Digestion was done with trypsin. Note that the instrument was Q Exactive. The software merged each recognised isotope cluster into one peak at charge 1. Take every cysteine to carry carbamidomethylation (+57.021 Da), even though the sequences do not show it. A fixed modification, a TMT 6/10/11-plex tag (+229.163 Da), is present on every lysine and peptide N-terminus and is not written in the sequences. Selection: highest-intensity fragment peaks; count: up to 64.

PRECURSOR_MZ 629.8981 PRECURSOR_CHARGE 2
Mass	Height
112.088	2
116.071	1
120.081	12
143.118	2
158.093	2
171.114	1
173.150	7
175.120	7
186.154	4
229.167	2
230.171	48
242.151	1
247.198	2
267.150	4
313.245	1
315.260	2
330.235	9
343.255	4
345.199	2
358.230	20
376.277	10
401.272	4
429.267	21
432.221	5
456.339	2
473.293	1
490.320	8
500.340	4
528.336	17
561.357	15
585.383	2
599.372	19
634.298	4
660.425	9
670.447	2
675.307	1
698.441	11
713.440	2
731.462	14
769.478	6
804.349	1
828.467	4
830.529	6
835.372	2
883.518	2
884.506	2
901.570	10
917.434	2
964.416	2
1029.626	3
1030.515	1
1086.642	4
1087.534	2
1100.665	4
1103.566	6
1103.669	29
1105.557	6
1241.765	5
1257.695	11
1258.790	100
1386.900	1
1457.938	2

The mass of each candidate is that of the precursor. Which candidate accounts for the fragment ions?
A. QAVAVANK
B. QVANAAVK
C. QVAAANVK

Candidate A, QAVAVANK. Counting the matched b and y ions gives 14 for A, 6 for B and 8 for C.

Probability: 99%
Assignments: 376.28 -> y1, 490.32 -> y2, 561.36 -> y3, 660.43 -> y4, 731.46 -> y5, 830.53 -> y6, 901.57 -> y7, 358.23 -> b1, 429.27 -> b2, 528.34 -> b3, 599.37 -> b4, 698.44 -> b5, 769.48 -> b6, 883.52 -> b7, 473.29 -> y2-17, 330.24 -> a1, 401.27 -> a2, 500.34 -> a3, 670.45 -> a5, 1258.79 -> parent, 242.15 -> int(AVA), 230.17 -> intact tag